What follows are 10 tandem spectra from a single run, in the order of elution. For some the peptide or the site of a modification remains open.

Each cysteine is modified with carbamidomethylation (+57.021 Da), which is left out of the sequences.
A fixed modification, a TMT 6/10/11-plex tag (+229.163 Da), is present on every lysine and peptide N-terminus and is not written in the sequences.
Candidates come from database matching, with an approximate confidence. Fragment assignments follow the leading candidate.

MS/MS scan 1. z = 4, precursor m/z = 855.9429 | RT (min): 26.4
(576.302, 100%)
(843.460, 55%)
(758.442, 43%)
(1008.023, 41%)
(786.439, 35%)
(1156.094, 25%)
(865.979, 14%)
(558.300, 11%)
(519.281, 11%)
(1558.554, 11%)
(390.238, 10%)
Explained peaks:
y6	558.30
y23++	1156.09
b3 +GMT	519.28
b4 +G	576.30
b6 +PI	786.44
b7 +G	843.46
a2	390.24
a6	758.44
Call: GMTGPIGPP(+15.99)GP(+15.99)AGAP(+15.99)GDKGESGAQGLVGPTGAR
Conf.: very low
Alternatives: GMTGPIGP(+15.99)P(+15.99)GPAGAP(+15.99)GDKGESGAQGLVGPTGAR, very low
The peaks do not settle the modification site.

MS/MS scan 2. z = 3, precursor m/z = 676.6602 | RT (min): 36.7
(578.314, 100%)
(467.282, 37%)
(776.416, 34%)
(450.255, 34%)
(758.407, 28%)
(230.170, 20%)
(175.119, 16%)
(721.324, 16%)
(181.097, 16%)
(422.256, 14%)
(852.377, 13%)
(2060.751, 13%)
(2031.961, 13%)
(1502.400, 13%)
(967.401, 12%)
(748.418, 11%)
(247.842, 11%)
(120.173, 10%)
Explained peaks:
y1 +R	175.12
y6	721.32
y7 +M	852.38
y8 +D	967.40
b2 +GY	450.26
b3 +Q	578.31
b5 +PT	776.42
b5-H2O	758.41
a2	422.26
a5	748.42
whole tag	230.17
Call: GYQPTLATDMGTMQER
Conf.: high
Alternatives: -

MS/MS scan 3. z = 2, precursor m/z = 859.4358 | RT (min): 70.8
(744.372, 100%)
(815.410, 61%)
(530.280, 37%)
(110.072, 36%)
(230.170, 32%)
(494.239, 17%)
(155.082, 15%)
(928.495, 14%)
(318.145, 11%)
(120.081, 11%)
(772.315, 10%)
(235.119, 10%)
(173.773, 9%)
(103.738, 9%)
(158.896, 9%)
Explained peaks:
b3 +AND	530.28
b5 +VD	744.37
b6 +A	815.41
b7 +I	928.50
internal-PG	155.08
internal-HP	235.12
internal-PGY	318.15
imm. H	110.07
imm. F	120.08
whole tag	230.17
Call: ANDVDAIHPGYGFL
Conf.: high
Alternatives: -

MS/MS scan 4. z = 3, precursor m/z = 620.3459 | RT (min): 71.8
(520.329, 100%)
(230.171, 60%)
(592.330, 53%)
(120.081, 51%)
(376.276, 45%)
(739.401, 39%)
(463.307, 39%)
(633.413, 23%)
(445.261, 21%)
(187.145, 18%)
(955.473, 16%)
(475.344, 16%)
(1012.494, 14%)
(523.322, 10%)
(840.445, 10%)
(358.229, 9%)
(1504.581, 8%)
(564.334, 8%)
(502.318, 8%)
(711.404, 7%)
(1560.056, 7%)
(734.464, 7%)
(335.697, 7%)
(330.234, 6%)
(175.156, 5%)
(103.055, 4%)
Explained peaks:
y1 +K	376.28
y2 +S	463.31
y3 +G	520.33
y4 +L	633.41
y5 +T	734.46
b1 +Q	358.23
b2 +S	445.26
b3 +F	592.33
b4 +F	739.40
b5 +T	840.45
b6 +N(+0.98)	955.47
b7 +G	1012.49
y3-H2O	502.32
a1	330.23
a3	564.33
a4	711.40
imm. F	120.08
whole tag	230.17
Call: QSFFTN(+0.98)GLTLGSK
Conf.: high
Alternatives: -

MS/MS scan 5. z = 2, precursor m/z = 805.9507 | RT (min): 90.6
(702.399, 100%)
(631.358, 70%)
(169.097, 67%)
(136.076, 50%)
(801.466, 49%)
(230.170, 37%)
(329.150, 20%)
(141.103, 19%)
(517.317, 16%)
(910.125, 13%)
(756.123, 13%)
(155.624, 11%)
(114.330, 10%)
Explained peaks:
y2 +YF	329.15
b3 +TVS	517.32
b4 +N	631.36
b5 +A	702.40
b6 +V	801.47
internal-PA-CO	141.10
internal-PA	169.10
imm. Y	136.08
whole tag	230.17
Call: TVSNAVITVPAYF
Conf.: high
Alternatives: -

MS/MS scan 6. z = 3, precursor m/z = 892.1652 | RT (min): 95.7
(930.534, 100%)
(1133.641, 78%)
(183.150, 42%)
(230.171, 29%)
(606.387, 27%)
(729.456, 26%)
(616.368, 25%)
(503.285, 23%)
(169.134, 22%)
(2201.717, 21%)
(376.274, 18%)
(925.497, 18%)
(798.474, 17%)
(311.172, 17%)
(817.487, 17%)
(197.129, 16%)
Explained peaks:
y1 +K	376.27
y3 +VM	606.39
y8	1133.64
b2 +IC	503.29
b3 +I	616.37
b4 +I	729.46
b6 +SN	930.53
b5-H2O	798.47
internal-PV-CO	169.13
internal-PV	197.13
internal-NPV	311.17
whole tag	230.17
Call: ICIISNPVNSTIPITSEVMK
Conf.: high
Alternatives: -

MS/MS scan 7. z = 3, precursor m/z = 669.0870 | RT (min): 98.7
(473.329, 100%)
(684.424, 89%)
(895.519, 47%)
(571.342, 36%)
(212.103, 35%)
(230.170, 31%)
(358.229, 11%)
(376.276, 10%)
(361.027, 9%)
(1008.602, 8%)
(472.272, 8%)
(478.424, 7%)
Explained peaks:
y1 +K	376.28
y2 +P	473.33
b1 +Q	358.23
b3 +GG	472.27
b4 +V	571.34
b5 +L	684.42
b7 +PN	895.52
b8 +I	1008.60
internal-PN	212.10
whole tag	230.17
Call: QGGVLPNIQAVLLPK
Conf.: very high
Alternatives: -

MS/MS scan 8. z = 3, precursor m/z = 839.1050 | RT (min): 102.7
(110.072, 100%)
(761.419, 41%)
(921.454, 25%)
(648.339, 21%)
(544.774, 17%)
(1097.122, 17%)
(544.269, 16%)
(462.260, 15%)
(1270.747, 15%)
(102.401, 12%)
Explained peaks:
y13	1270.75
b2 +TM	462.26
b3 +W	648.34
b4 +L	761.42
b5 +C	921.45
imm. H	110.07
Call: TMWLCGHELANSTVGILGLGR picked at isotope +1
Conf.: high
Alternatives: -

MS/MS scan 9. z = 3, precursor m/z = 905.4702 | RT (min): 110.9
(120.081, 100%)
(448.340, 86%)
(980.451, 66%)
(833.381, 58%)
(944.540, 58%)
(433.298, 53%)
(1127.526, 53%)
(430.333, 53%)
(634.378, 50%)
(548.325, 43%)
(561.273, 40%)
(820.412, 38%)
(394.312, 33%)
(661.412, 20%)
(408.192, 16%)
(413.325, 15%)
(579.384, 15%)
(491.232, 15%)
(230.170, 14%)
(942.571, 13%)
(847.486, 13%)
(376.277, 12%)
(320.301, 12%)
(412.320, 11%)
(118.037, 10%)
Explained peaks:
y1 +K	376.28
y2 +G	433.30
y3 +D	548.33
y4 +L	661.41
y5 +W	847.49
y6 +P	944.54
b3 +DTN(+0.98)	561.27
b6 +GSQ	833.38
b7 +F	980.45
b8 +F	1127.53
imm. F	120.08
whole tag	230.17
Call: DTN(+0.98)GSQFFITTVQTPWLDGK
Conf.: high
Alternatives: -

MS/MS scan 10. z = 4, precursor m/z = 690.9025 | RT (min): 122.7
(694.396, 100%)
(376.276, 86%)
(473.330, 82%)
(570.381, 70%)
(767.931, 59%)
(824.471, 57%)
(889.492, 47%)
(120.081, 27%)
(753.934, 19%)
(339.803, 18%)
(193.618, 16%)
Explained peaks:
y1 +K	376.28
y2 +P	473.33
y3 +P	570.38
b8++	694.40
b9++ +F	767.93
b10++ +L	824.47
imm. F	120.08
Call: TDVNKIEEFLEEVLAPPK picked at isotope +2
Conf.: high
Alternatives: -

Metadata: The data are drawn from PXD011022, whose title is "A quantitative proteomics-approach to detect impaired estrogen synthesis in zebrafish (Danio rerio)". Species sampled: Danio rerio. The sample: material: liver; time: 21 days exposure. The peptides result from digestion with trypsin. Which instrument? Q Exactive.